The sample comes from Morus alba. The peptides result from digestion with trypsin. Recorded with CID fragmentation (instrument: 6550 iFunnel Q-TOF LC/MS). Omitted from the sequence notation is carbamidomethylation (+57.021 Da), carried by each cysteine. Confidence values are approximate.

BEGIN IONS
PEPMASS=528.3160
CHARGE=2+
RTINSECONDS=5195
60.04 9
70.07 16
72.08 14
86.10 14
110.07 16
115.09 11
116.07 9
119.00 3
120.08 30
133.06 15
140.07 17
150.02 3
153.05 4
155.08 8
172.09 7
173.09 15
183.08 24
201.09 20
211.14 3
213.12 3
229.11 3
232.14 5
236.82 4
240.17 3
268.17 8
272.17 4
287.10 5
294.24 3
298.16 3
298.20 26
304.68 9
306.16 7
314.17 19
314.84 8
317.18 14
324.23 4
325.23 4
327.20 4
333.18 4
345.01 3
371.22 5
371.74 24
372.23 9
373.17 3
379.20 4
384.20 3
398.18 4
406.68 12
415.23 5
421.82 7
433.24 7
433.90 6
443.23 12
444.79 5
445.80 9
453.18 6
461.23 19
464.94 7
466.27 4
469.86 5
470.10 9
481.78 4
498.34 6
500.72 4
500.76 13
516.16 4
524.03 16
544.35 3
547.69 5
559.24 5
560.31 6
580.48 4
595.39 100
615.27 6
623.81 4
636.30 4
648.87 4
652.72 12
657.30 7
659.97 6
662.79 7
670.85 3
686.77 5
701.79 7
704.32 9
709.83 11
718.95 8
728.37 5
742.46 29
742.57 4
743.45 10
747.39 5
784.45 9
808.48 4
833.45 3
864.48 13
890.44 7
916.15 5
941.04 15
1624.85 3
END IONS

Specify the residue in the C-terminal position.
That is arginine (R).

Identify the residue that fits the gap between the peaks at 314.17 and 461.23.
The gap amounts to 147.06; the matching residue is phenylalanine (F) at residue mass 147.07.

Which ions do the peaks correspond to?
595.39 (y5), 120.08 (imm. F), 742.46 (y6), 298.20 (y5(2+)), 183.08 (b2-H2O), 371.74 (y6(2+)), 201.09 (b2), 314.17 (b3), 461.23 (b4), 70.07 (imm. P), 173.09 (a2), 86.10 (imm. L/I), 443.23 (b4-H2O), 784.45 (b7), 498.34 (y4), 272.17 (y2)

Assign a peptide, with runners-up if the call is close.
EALFPLLPR
Assignment confidence: 98%
Also possible: none

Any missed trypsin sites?
None present.